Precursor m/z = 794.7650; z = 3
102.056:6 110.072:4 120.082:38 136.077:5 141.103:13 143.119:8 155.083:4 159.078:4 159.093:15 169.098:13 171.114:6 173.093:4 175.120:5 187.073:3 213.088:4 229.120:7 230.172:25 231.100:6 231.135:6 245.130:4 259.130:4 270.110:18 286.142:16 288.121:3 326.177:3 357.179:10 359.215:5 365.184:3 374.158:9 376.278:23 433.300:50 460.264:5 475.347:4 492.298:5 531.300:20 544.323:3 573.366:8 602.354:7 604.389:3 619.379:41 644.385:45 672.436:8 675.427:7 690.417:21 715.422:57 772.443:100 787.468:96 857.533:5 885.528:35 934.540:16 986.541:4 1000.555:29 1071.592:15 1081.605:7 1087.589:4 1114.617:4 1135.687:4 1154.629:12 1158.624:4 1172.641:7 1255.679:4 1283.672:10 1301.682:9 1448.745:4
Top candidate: [TMT6plex]-ETALAGIDATEFFPAWGK[TMT6plex]
Confidence in the match: high, 99%
Mods: a TMT 6/10/11-plex tag on the N-terminus and a TMT 6/10/11-plex tag on K18
Monoisotopic mass: 2381.2673 Da
Mass error: +2.5 ppm
Intensity explained: 89%
Protein's organism: Cupriavidus necator
Labelled peaks:
102.056 6 E immonium
110.072 4 ?
120.082 38 F immonium
136.077 5 ?
141.103 13 int. PA-CO
143.119 8 int. GI-CO
155.083 4 int. TA-H2O
159.078 4 int. DA-CO
159.093 15 W immonium
169.098 13 int. PA
171.114 6 int. GI
173.093 4 int. TA
175.120 5 ?
187.073 3 int. DA
213.088 4 int. TE-H2O
229.120 7 int. ID
230.172 25 tag ion
231.100 6 int. TE
231.135 6 ?
245.130 4 int. FP
259.130 4 ?
270.110 18 int. DAT-H2O
286.142 16 int. GID
288.121 3 int. DAT
326.177 3 ?
357.179 10 int. AGID
359.215 5 b1
365.184 3 ?
374.158 9 ?
376.278 23 y1
433.300 50 y2
460.264 5 b2
475.347 4 ?
492.298 5 ?
531.300 20 b3
544.323 3 ?
573.366 8 ?
602.354 7 y3-NH3
604.389 3 ?
619.379 41 y3
644.385 45 b4
672.436 8 ?
675.427 7 ?
690.417 21 y4
715.422 57 b5
772.443 100 b6
787.468 96 y5
857.533 5 a7
885.528 35 b7
934.540 16 y6
986.541 4 ?
1000.555 29 b8
1071.592 15 b9
1081.605 7 y7
1087.589 4 ?
1114.617 4 ?
1135.687 4 ?
1154.629 12 b10-H2O
1158.624 4 ?
1172.641 7 b10
1255.679 4 ?
1283.672 10 b11-H2O
1301.682 9 b11
1448.745 4 b12

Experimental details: Organism of origin: Cupriavidus necator H16. Conditions of this sample: strain: H16; material: cells. The protease here was trypsin. The experiment used Q Exactive as its mass spectrometer. Peaks come from MaxQuant's processed lists, in which most multiply charged fragments are given as 1+.